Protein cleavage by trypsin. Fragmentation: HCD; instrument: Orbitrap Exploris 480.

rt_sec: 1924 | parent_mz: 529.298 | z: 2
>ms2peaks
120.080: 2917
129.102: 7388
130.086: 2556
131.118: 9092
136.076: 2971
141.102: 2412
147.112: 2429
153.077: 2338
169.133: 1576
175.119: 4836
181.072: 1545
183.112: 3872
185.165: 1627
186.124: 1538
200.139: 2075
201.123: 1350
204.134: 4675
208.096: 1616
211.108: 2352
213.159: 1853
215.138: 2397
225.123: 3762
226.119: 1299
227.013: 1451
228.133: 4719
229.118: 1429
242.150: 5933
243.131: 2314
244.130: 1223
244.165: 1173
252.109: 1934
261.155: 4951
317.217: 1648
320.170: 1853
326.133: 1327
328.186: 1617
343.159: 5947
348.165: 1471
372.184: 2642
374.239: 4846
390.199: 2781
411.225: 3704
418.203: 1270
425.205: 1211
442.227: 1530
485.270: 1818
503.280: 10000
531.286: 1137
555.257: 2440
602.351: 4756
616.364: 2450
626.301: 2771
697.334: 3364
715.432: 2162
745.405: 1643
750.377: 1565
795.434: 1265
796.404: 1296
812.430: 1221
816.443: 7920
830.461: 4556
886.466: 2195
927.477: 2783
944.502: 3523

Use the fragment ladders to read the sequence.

Converting the precursor at m/z 529.298 (2+) to neutral mass gives 1056.581 Da.

With water plus a proton (19.018) as the starting point, the y ladder from the C-terminus reads:
y1 147.112: +128.094 = K
y2 261.155: +114.043 = N
y3 390.199: +129.044 = E
y4 503.280: +113.081 = L/I
y5 602.351: +99.071 = V
y6 715.432: +113.081 = L/I
y7 830.461: +115.029 = D
y8 944.502: +114.041 = N
From the final y ion to the whole peptide (MH+): 113.09 = L/I

Reading from the N-terminal end, the b series starts at a proton (1.007):
b2 228.133: +227.126 = possibly A + R, or L/I + N, or Q + V (order not shown)
b3 343.159: +115.026 = D

The match is the peptide LNDLVLENK. Its calculated mass is 1056.582 Da. The ladders do not distinguish L from I.

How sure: firm
Labelled peaks:
129.102	y1-18
130.086	y1-17
147.112	y1
200.139	a2
211.108	b2-17
228.133	b2
244.130	y2-17
261.155	y2
326.133	b3-17
328.186	internal DLV
343.159	b3
372.184	y3-18
390.199	y3
442.227	internal NDLV
485.270	y4-18
503.280	y4
602.351	y5
715.432	y6
830.461	y7
927.477	y8-17
944.502	y8